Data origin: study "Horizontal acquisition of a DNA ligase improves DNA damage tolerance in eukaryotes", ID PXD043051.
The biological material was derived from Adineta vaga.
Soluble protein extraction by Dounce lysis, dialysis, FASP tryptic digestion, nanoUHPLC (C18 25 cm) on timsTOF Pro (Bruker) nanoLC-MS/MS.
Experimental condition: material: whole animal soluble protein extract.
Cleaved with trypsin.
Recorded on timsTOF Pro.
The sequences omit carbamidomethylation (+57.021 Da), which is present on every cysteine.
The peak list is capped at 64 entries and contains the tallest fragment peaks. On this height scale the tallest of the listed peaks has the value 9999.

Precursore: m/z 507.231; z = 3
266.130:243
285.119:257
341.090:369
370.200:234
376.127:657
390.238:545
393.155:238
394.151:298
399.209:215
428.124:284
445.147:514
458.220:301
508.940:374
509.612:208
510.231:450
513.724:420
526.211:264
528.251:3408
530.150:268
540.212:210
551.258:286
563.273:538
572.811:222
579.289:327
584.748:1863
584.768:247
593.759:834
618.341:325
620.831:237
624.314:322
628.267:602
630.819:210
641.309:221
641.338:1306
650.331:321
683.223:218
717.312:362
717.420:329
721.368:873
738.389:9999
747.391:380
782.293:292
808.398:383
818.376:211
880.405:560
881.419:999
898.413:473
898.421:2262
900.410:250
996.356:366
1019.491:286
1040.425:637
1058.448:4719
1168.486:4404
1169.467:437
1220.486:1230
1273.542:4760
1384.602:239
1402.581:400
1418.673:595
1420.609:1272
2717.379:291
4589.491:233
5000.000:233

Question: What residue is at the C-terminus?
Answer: Arginine (R)

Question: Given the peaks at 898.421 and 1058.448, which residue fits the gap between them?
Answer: Gap 160.027: cysteine (C) with carbamidomethylation, residue mass 160.031.

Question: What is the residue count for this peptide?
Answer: Number of residues: 12.

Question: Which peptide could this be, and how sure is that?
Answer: VFSQCCPLSHER
Match probability: 0.99

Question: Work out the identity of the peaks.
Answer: 528.25 = y4, 641.34 = y5, 738.39 = y6, 898.42 = y7, 1058.45 = y8, 593.76 = y9^2+, 1273.54 = y10, 1420.61 = y11, 782.29 = b6, 624.31 = y5-NH3, 721.37 = y6-NH3, 880.41 = y7-H2O, 584.75 = y9-H2O^2+, 628.27 = y10-H2O^2+, 376.13 = int(SQC)

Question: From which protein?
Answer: K Homology domain-containing protein (BJG266_LOCUS33799, A0A815FR68, Adineta steineri), residues 194 to 205; it is shared, with other genes numbering 7.